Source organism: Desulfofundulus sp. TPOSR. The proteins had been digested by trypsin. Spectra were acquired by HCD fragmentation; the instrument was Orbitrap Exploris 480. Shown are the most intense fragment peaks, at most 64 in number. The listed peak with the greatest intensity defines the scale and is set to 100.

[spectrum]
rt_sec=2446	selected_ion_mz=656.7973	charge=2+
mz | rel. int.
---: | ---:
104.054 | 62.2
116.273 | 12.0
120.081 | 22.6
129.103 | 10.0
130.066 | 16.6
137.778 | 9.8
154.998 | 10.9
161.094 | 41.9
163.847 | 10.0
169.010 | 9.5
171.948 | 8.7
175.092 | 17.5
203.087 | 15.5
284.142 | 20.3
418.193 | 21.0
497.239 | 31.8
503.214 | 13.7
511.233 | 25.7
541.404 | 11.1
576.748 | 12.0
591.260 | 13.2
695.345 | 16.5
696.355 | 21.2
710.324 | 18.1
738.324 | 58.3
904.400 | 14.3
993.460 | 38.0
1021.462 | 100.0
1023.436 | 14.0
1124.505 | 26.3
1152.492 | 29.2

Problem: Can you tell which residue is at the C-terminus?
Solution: Alanine, A.

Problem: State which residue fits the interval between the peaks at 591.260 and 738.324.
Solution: Here the gap is 147.064, a match for phenylalanine (F) with its residue mass of 147.068.

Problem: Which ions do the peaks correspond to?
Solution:
161.09,y2
993.46,y8
497.24,y8²⁺
591.26,b5
738.32,b6
418.19,b7²⁺
1021.46,b8
511.23,b8²⁺
1152.49,b9
576.75,b9²⁺
1124.51,a9
175.09,int. MA-CO
203.09,int. MA
284.14,int. PW
104.05,imm. M
120.08,imm. F

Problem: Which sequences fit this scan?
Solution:
1. GFDRDFPWMAA, probability 0.99

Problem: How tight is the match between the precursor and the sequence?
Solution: theoretical_mz=656.7926; error=+7.2 ppm.

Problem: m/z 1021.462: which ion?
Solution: The peak at m/z 1021.462 is the ion b8, which here means the first 8 residues (GFDRDFPW), charge 1+.